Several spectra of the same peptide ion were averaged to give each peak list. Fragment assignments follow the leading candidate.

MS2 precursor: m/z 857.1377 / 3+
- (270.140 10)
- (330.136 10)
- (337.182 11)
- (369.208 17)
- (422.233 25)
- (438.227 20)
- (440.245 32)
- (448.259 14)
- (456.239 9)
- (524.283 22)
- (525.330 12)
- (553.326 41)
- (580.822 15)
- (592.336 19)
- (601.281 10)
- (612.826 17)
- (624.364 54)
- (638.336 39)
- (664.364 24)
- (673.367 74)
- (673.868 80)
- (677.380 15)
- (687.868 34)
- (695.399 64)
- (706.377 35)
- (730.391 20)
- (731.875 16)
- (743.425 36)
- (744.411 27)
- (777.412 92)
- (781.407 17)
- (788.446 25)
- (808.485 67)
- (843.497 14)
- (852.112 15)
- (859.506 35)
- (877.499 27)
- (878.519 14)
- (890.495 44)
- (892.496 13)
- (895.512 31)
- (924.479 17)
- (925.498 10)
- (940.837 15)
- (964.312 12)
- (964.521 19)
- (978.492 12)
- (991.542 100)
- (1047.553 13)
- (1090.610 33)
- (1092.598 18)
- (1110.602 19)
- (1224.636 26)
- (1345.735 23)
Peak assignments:
- 422.23: y4
- 592.34: y6 +AV
- 706.38: y7 +N
- 777.41: y8 +A
- 890.50: y9 +I
- 991.54: y10 +T
- 1090.61: y11 +V
- 1345.74: y14 +PGT
- 673.37: y14++
- 730.39: y15++ +N
- 270.14: b3 +TPA
- 369.21: b4 +V
- 440.25: b5 +A
- 553.33: b6 +I
- 624.36: b7 +A
- 695.40: b8 +A
- 808.49: b9 +L
- 895.51: b10 +S
- 1110.60: b12 +SQ
- 1224.64: b13 +N
- 664.36: y14-H2O++
- 877.50: b10-H2O
- 1092.60: b12-H2O
- 525.33: a6
- 330.14: int(SQN)
- 456.24: int(PGTVT)
- 673.87: y14++ isotope
Possible sequences:
1. TPAVAIAALSSQNPGTVTIANAVFGAK [very high, 99%]
PTMs: none
Formula: C114H189N31O36
Monoisotopic mass: 2568.3912 Da
Matched intensity: 66%

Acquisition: The sample originates from Zea mays. Method used for fragmentation: CID.